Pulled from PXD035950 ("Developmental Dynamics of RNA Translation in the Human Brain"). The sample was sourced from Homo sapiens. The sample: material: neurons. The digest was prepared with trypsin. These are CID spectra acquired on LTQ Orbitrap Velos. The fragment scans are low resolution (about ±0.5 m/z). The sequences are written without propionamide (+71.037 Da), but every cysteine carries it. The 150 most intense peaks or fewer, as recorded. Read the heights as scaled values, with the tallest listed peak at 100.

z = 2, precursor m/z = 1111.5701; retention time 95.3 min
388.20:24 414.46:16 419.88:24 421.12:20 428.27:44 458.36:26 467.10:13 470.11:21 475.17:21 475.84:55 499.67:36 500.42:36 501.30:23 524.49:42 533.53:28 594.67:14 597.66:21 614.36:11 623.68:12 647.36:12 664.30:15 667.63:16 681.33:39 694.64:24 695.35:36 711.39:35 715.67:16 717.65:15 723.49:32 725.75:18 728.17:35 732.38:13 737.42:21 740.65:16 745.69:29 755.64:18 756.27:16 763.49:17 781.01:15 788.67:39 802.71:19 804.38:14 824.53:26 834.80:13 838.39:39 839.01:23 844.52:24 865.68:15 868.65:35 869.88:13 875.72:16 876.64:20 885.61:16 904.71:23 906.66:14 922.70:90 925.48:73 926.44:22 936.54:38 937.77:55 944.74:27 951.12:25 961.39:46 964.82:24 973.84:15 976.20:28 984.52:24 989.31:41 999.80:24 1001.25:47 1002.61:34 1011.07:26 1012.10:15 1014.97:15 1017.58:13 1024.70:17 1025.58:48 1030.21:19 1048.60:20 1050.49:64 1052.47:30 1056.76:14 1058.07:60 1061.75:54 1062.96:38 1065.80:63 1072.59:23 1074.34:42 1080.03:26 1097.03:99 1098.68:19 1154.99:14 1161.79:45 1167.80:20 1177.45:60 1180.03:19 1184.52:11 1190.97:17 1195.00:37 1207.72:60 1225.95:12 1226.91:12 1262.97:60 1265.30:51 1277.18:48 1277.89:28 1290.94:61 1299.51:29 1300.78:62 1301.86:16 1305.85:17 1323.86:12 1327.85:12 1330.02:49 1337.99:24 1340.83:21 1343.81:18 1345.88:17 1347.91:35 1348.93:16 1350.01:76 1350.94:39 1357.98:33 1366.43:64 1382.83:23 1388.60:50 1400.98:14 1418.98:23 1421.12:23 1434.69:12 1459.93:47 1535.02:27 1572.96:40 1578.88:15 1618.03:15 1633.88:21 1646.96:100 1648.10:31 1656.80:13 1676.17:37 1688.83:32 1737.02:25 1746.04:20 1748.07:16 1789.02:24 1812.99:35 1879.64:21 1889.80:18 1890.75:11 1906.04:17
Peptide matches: {"FAAEEFKVPAATSAIITNDGIG": 0.99}
Elemental formula: C100H156N24O33
Monoisotopic mass: 2221.1267 Da
Intensity explained: 18%
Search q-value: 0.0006
Protein's organism: Homo sapiens
Measured neutral mass: 2221.126 Da
Peak annotations:
802.71: y8
1061.75: y11
1300.78: y14
838.39: y17(2+)
695.35: b6
922.70: b8
1161.79: b11
1262.97: b12
1350.01: b13
1646.96: b16
1748.07: b17
458.36: y5-NH3
904.71: b8-H2O
1072.59: b10-H2O
1002.61: y20(2+) or b9-NH3
1301.86: y14 13C
1350.94: b13 13C
1648.10: b16 13C